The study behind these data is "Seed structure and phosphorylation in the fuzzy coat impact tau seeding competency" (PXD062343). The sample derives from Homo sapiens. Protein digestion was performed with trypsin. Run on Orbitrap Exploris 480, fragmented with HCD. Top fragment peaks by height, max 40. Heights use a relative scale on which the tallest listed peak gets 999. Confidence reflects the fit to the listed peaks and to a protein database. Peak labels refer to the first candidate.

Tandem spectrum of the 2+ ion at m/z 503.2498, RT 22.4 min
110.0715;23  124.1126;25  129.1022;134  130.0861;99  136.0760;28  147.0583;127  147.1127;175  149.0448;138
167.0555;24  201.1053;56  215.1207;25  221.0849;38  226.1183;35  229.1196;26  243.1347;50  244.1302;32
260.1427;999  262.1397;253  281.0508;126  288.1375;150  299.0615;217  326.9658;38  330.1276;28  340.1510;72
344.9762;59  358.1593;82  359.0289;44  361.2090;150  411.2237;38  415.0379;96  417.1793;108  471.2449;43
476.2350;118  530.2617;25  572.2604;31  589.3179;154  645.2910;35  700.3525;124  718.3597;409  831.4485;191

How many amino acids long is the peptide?
Residue count: 8.

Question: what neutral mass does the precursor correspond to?
1004.485 Da; that is (m/z − 1.00728) times 2.

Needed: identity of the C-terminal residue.
Lysine (K)

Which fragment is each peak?
mz,ion
129.1022,y1-H2O
130.0861,y1-NH3
147.1127,y1
229.1196,internal-LD
243.1347,internal-EL
260.1427,a2
288.1375,b2
330.1276,internal-DDV
340.1510,internal-ELD-H2O
358.1593,internal-ELD
361.2090,y3
417.1793,b3
476.2350,y4
530.2617,b4
589.3179,y5
645.2910,b5
700.3525,y6-H2O
718.3597,y6

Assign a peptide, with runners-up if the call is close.
WTELDDVK (highly likely, 85%); WTELDVDK (less likely, 10%)

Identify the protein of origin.
Collagen alpha-1(XVII) chain (COL17A1, Q9UMD9), residues 155 to 162.